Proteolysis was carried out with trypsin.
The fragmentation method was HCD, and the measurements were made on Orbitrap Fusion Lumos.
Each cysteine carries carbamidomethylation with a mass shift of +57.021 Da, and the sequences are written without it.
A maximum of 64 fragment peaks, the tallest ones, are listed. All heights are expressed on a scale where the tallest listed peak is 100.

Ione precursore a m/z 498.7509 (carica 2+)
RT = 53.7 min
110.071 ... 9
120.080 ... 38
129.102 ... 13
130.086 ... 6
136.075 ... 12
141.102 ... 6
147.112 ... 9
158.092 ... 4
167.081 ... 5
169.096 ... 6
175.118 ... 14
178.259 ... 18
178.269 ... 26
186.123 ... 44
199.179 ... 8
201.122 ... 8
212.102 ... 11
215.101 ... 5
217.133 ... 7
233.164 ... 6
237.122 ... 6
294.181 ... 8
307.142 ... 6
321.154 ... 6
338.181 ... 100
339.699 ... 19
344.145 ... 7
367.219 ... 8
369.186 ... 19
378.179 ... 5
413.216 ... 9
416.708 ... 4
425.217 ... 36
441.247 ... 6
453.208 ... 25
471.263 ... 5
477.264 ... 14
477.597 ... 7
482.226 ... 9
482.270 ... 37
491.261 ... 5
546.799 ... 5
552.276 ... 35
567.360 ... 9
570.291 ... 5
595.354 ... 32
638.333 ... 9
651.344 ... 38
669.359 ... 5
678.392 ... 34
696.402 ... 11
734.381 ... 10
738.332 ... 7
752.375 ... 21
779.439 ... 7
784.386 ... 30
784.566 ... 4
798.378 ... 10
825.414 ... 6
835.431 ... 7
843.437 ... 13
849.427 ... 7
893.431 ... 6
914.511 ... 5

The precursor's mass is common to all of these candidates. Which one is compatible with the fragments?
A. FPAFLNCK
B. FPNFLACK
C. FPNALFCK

Candidate B, FPNFLACK. Matched b and y ions stand at 5 for A, 8 for B and 6 for C.

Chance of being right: 99%
Assignments: imm(F) = 120.08, y7++ = 425.22, y6 = 752.38, y1-H2O = 129.10, y5 = 638.33, y1 = 147.11, y7 = 849.43, a2 = 217.13, y1-NH3 = 130.09, y2 = 307.14, y4 = 491.26, y3 = 378.18, y7-NH3++ = 416.71
Likely also present: RPDLLTM[Oxidation]VVDYR/3 at m/z 498.60, with y1 = 175.12, y2 = 338.18, b3 = 369.19, y3 = 453.21, b4 = 482.27, y4 = 552.28, b5 = 595.35, y5 = 651.34, b6 = 696.40, y6 = 798.38, b7 = 843.44